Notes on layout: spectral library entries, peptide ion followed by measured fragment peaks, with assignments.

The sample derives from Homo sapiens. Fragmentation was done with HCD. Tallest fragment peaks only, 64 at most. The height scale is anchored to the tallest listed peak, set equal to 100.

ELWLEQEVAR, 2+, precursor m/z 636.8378
110.177(1%) / 120.082(2%) / 129.103(3%) / 129.662(2%) / 136.076(2%)
159.081(4%) / 159.093(73%) = imm W / 175.120(6%) = y1 / 184.377(2%) / 187.088(12%)
197.130(5%) / 207.026(4%) / 215.141(36%) = a2 / 243.137(13%) = b2 / 246.157(11%) = y2
250.991(5%) / 255.152(6%) / 272.177(16%) = internal-LW-28 / 279.047(3%) / 284.011(3%)
294.954(15%) / 300.173(6%) = internal-LW / 313.026(3%) / 331.199(4%) / 345.226(4%) = y3
354.024(2%) / 363.520(3%) / 382.628(3%) / 383.211(4%) / 408.639(6%)
408.686(5%) / 411.206(24%) = b3-18 / 429.216(15%) = b3 / 474.272(12%) = y4 / 507.259(11%) = y8-17^2
515.776(4%) = y8^2 / 542.307(3%) = b4 / 544.410(3%) / 602.331(43%) = y5 / 713.365(17%) = y6-18
714.350(3%) = y6-17 / 731.373(100%) = y6 / 844.459(85%) = y7 / 1030.537(51%) = y8 / 1220.612(4%)
Estimated probability: 99%

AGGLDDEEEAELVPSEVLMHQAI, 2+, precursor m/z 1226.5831
186.087(10%) = b3 / 266.125(25%) = internal-HQ / 269.107(9%) = internal-MH / 271.176(20%) = a4 / 286.140(7%) = internal-GLD
299.172(8%) = b4 / 314.134(10%) = internal-PSE / 314.172(7%) = y3-17 / 330.130(9%) = internal-EEA / 331.198(6%) = y3
337.161(8%) = internal-HQA / 343.162(14%) = internal-GGLD / 360.105(6%) = internal-DDE / 374.121(7%) = internal-DEE / 382.191(9%) = internal-LMH
397.165(13%) = internal-MHQ / 398.132(8%) / 413.203(22%) = internal-VPSE / 414.198(15%) = b5 / 441.163(7%)
458.188(8%) / 468.210(8%) / 468.256(74%) = y4 / 489.145(11%) = internal-DDEE / 510.249(8%) = internal-LMHQ
511.215(14%) = b6-18 / 526.286(13%) = internal-PSEVL / 529.224(16%) = b6 / 581.290(8%) / 581.333(7%)
599.297(30%) = y5 / 613.249(7%) / 618.192(7%) / 625.359(7%) / 640.259(19%) = b7-18
657.326(20%) = internal-PSEVLM / 658.272(12%) = b7 / 712.380(21%) = y6 / 766.391(15%) / 769.301(10%) = b8-18
787.309(13%) = b8 / 794.385(37%) / 898.343(12%) = b9-18 / 916.350(15%) = b9 / 922.443(40%)
931.361(6%) / 969.389(7%) / 987.389(16%) = b10 / 993.482(30%) / 1021.512(8%)
1027.533(8%) / 1092.561(6%) / 1098.437(8%) / 1106.579(8%) / 1107.561(11%)
1116.433(18%) = b11 / 1124.577(100%) = y10 / 1206.641(7%) / 1223.645(23%) = y11 / 1229.515(10%) = b12
1336.734(13%) = y12 / 1465.766(13%) = y13 / 1536.835(14%) / 1665.889(6%)
Estimated probability: 99%

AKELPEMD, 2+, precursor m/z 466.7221
116.034(5%) = y1-18 / 129.102(19%) / 134.045(46%) = y1 / 199.108(9%) = internal-PE-28 / 200.139(16%) = b2
217.081(2%) / 227.102(43%) = internal-PE / 243.079(2%) / 243.133(3%) = internal-EL / 265.085(51%) = y2
267.081(2%) / 268.128(3%) / 270.162(2%) = b5^2 / 286.138(2%) / 311.171(6%) = b3-18
313.222(2%) / 320.686(4%) / 329.181(12%) = b3 / 334.684(8%) = b6^2 / 340.186(3%) = internal-ELP
353.202(4%) / 353.693(3%) / 358.142(15%) = internal-PEM / 362.204(9%) / 370.198(4%)
371.230(8%) = internal-KEL / 376.118(3%) = y3-18 / 381.212(5%) / 383.191(4%) / 386.207(5%)
394.128(4%) = y3 / 399.223(36%) / 407.229(3%) / 414.270(10%) = a4 / 424.255(6%) = b4-18
425.239(5%) = b4-17 / 426.234(6%) / 429.581(4%) / 429.916(3%) / 442.265(60%) = b4
451.218(3%) / 469.229(3%) = internal-ELPE / 473.169(12%) = y4-18 / 477.241(6%) / 480.279(3%)
491.179(98%) = y4 / 496.275(3%) / 539.319(6%) = b5 / 555.280(5%) / 557.275(3%)
597.328(3%) / 604.264(4%) = y5 / 625.320(12%) / 640.366(9%) = a6 / 650.349(8%) = b6-18
668.360(100%) = b6 / 686.316(6%) / 709.173(3%) / 723.407(2%) / 756.356(5%)
771.403(4%) = a7 / 781.390(3%) = b7-18 / 799.401(23%) = b7 / 861.399(3%) = y7
Estimated probability: 99%